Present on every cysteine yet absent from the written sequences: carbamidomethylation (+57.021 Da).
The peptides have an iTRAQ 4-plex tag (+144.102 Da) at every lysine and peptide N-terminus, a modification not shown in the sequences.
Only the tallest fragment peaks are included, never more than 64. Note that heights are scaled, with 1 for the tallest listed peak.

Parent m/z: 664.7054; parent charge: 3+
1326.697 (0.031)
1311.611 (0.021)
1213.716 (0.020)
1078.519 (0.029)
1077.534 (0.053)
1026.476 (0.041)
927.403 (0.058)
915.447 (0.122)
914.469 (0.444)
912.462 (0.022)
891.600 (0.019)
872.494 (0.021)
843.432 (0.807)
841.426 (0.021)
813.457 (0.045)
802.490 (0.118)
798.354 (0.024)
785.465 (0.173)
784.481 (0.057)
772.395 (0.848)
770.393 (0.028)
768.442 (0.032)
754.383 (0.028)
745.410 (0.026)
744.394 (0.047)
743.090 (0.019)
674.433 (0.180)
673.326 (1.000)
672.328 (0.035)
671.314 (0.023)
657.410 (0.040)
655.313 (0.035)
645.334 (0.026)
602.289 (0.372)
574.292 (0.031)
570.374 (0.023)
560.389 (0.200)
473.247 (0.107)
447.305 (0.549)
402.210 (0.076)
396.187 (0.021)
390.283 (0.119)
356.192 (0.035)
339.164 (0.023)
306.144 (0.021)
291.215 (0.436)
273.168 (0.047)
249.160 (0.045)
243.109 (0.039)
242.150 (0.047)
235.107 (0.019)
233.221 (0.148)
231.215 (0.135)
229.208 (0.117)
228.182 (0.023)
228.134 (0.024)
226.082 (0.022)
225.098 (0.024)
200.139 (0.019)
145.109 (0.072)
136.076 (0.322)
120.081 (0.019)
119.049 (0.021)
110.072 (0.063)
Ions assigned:
136.076  imm. Y
145.109  cleaved tag
200.139  NI-CO internal
228.134  NI internal
235.107  AY internal
242.150  LQ internal
243.109  QN internal
273.168  b1
291.215  y1
306.144  AAY internal
356.192  LQN internal
390.283  y2
402.210  b2
447.305  y3
473.247  b3
560.389  y4
574.292  a4
602.289  b4
645.334  a5
655.313  b5-H2O
657.410  y5-NH3
673.326  b5
674.433  y5
754.383  b6-H2O
772.395  b6
785.465  y6-NH3
802.490  y6
843.432  b7
914.469  b8
1077.534  b9
Proposed sequence: QEAEAVAAYLQNIGVK
How sure: confident
Matched intensity: 82%; Cleavages seen: 15 of 15; Neutral mass: 1991.094 Da

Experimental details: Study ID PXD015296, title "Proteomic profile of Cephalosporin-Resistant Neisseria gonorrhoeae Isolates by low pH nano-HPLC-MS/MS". Source organism: Neisseria gonorrhoeae. The study compares the whole-cell proteomes of three extended-spectrum cephalosporin-resistant Neisseria gonorrhoeae clinical isolates with the susceptible reference strain ATCC 49226 to explore resistance mechanisms. All four strains were labelled with iTRAQ 4plex, mixed, and fractionated by high-pH reversed-phase chromatography before low-pH nano-LC-MS/MS. Recorded for this sample: material: cells; medium: GC agar; time: 20 h growth; extract: whole-cell lysate, tryptic peptides; itraq channels: reference strain ATCC 49226 (114) and three cephalosporin-resistant clinical isolates (115, 116, 117). enzyme=trypsin. Instrument: Q Exactive.